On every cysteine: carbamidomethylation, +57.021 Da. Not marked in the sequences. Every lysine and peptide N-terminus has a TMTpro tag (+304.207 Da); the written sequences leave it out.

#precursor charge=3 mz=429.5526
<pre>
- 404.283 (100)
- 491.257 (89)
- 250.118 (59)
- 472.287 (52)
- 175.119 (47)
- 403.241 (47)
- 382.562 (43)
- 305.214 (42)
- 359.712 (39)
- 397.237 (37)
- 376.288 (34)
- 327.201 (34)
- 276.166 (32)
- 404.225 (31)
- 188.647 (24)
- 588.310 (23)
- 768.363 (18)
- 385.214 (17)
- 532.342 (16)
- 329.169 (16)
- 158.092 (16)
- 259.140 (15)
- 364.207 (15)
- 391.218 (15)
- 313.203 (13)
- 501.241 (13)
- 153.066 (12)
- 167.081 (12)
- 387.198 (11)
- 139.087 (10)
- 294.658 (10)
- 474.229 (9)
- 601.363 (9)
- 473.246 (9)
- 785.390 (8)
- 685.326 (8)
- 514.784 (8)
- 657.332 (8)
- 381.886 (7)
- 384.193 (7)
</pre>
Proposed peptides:
* VQS[Phospho]PSQTR, 99%
Modifications: phosphorylation on S3; Monoisotopic mass: 1285.6352 Da; Precursor mass error: +0.6 ppm; Explained intensity: 52%; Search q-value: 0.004; Protein: Nucleosome-remodeling factor subunit BPTF (BPTF, Q12830); Protein's organism: Homo sapiens; Observed mass: 1285.636 Da; Residues the ladder does not order: none
Ions assigned: b(1) = 404.283, y(4) = 491.257, y(1) = 175.119, cleaved tag = 305.214, a(1) = 376.288, y(2) = 276.166, y(3) = 404.225, y(5) = 588.310, b(2) = 532.342, y(6)-H3PO4²⁺ = 329.169, y(1)-NH3 = 158.092, y(2)-NH3 = 259.140, y(3)-NH3 = 387.198, y(5)²⁺ = 294.658, y(4)-NH3 = 474.229, b(3)-H3PO4 = 601.363, y(4)-H2O = 473.246, y(7)-H3PO4 = 785.390, y(6)-H3PO4 = 657.332

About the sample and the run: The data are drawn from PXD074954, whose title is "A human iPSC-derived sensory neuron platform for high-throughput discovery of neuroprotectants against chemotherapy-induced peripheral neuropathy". organism=Homo sapiens. Protease for the digest: trypsin. Fragmentation: HCD; instrument: Orbitrap Ascend.